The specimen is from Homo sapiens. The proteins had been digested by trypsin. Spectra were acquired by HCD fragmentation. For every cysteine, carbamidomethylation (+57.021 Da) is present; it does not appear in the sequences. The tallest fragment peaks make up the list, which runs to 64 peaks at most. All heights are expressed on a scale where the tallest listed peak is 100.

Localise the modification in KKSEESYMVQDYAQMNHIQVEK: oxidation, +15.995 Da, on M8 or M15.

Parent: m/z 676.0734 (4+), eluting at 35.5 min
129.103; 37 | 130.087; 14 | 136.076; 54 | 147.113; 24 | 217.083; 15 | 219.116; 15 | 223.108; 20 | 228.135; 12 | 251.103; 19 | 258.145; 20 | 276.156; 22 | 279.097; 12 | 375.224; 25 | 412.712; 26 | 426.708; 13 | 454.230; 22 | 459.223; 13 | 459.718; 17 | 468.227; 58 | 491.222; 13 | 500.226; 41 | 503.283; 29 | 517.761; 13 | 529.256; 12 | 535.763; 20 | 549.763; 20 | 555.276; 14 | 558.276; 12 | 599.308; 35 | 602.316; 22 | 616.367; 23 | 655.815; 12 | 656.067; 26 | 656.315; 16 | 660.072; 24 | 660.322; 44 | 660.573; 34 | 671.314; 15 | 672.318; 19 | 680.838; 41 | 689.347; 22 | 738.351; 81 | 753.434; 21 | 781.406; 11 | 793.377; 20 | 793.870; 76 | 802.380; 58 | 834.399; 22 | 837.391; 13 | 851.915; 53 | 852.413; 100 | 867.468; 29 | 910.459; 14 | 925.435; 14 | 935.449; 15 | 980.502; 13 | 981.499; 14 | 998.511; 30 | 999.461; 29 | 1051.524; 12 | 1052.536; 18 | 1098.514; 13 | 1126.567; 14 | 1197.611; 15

The modification is located at M8, i.e. KKSEESYM(ox)VQDYAQMNHIQVEK. Supporting ion data: y12²⁺ at 738.351, y13²⁺ at 802.380 and y14²⁺ at 851.915. Fit: M8, not M15.

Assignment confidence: 0.99
Peak annotations:
b2²⁺ 129.103
y1-NH3 130.087
imm. Y 136.076
y1 147.113
internal-SE 217.083
internal-SY-CO 223.108
b4-H2O²⁺ 228.135
internal-SY 251.103
y2-H2O 258.145
y2 276.156
internal-DY 279.097
y3 375.224
b7²⁺ 426.708
y11³⁺ 454.230
b8-H2O²⁺ 491.222
b8²⁺ 500.226
y4 503.283
b9²⁺ 549.763
y9-NH3²⁺ 555.276
y10²⁺ 599.308
b5 602.316
y5 616.367
precursor-CH4SO⁴⁺ 660.072
precursor-CH4SO⁴⁺ iso1 660.322
precursor-CH4SO⁴⁺ iso2 660.573
b6-NH3 672.318
y11²⁺ 680.838
b6 689.347
y12²⁺ 738.351
y6 753.434
y13-H2O²⁺ 793.377
y13-NH3²⁺ 793.870
y13²⁺ 802.380
b7-H2O 834.399
y14²⁺ 851.915
b7 852.413
y7 867.468
y15²⁺ 925.435
b8-CH4SO 935.449
y8-H2O 980.502
y8-H2O iso1 981.499
y8 998.511
b9 1098.514
y9 1126.567
y10 1197.611